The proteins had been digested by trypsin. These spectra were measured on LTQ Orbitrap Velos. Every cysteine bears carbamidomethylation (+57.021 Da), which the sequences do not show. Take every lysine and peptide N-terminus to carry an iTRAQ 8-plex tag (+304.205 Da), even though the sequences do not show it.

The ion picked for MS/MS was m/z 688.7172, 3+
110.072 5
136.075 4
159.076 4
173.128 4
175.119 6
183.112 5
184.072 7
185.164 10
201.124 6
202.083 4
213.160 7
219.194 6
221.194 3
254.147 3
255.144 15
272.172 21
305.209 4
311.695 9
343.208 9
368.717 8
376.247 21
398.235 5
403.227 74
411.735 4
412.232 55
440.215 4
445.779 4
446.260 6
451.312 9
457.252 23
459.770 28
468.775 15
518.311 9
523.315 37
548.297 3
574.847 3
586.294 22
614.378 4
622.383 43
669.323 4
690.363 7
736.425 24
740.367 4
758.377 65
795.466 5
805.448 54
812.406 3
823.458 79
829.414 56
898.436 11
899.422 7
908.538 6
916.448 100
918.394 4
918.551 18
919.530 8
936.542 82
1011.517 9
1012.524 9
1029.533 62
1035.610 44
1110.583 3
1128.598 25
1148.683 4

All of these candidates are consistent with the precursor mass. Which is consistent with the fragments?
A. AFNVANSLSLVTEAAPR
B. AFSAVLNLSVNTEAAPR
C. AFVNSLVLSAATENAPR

Select C (AFVNSLVLSAATENAPR). A count of matched b and y ions gives 6 for A, 6 for B and 18 for C.

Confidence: 0.99
Annotation: 916.448 = y9, 936.542 = b6, 823.458 = b5, 758.377 = y7, 1029.533 = y10, 829.414 = y8, 805.448 = b5-H2O, 1035.610 = b7, 622.383 = b3, 523.315 = b2, 1128.598 = y11, 736.425 = b4, 457.252 = y4, 586.294 = y5, 376.247 = b1, 272.172 = y2, 255.144 = y2-NH3, 898.436 = y9-H2O, 185.164 = internal LV-CO, 343.208 = y3, 1012.524 = y10-H2O 13C, 1011.517 = y10-H2O, 919.530 = b6-NH3, 899.422 = y9-NH3, 184.072 = internal NS-H2O, 213.160 = internal LV, 175.119 = y1, 201.124 = internal SL, 183.112 = internal SL-H2O, 795.466 = a5, 202.083 = internal NS, 159.076 = internal SA, 305.209 = intact tag, 173.128 = internal SL-CO, 669.323 = y6-H2O, 740.367 = y7-H2O, 1148.683 = b8, 1110.583 = y11-H2O